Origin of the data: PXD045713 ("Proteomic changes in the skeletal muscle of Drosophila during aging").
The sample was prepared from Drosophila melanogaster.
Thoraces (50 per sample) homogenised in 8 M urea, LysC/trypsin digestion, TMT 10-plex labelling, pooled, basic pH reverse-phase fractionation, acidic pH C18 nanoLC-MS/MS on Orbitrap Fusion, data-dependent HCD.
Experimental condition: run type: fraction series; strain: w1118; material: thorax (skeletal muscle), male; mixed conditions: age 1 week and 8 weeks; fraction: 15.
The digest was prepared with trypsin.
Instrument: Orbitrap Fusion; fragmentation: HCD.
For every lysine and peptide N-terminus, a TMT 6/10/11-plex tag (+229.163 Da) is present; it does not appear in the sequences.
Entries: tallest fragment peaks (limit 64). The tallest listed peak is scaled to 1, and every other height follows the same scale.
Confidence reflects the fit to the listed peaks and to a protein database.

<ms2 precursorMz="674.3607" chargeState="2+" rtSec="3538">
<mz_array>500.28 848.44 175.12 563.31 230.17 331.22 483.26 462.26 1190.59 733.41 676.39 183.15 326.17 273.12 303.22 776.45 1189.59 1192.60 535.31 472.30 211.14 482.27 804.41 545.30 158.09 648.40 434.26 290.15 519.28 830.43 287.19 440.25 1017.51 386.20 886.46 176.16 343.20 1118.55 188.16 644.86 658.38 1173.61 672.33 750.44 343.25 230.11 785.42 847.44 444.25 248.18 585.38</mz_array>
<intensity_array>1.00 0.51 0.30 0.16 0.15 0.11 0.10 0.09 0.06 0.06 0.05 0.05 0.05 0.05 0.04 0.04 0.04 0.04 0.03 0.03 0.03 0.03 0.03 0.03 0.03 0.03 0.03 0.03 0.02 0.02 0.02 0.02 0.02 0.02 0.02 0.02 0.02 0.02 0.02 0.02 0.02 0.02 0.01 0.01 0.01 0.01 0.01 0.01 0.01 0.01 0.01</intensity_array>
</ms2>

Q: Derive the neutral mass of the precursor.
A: 1346.707 Da. Working: subtract the proton mass 1.00728 from the m/z, then multiply by 2.

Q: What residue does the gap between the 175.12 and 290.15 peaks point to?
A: Difference 115.03, in line with aspartate (D) (residue mass 115.03).

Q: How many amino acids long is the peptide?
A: Length: 10 residues.

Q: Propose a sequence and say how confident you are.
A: TMTIGDPLDR
Probability: 99%
Competing matches: none in contention

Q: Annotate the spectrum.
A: y1-NH3 = 158.09 | y1 = 175.12 | int. PL-CO = 183.15 | int. PL = 211.14 | whole tag = 230.17 | y2-NH3 = 273.12 | y2 = 290.15 | a1 = 303.22 | int. DPL = 326.17 | b1 = 331.22 | y3-NH3 = 386.20 | a2 = 434.26 | b2-H2O = 444.25 | b2 = 462.26 | y4-H2O = 482.27 | y4-NH3 = 483.26 | y4 = 500.28 | a3 = 535.31 | b3-H2O = 545.30 | b3 = 563.31 | a4 = 648.40 | b4-H2O = 658.38 | y6 = 672.33 | b4 = 676.39 | b5 = 733.41 | y7 = 785.42 | b6-H2O = 830.43 | b6 = 848.44 | y8 = 886.46 | y9 = 1017.51 | b9 = 1173.61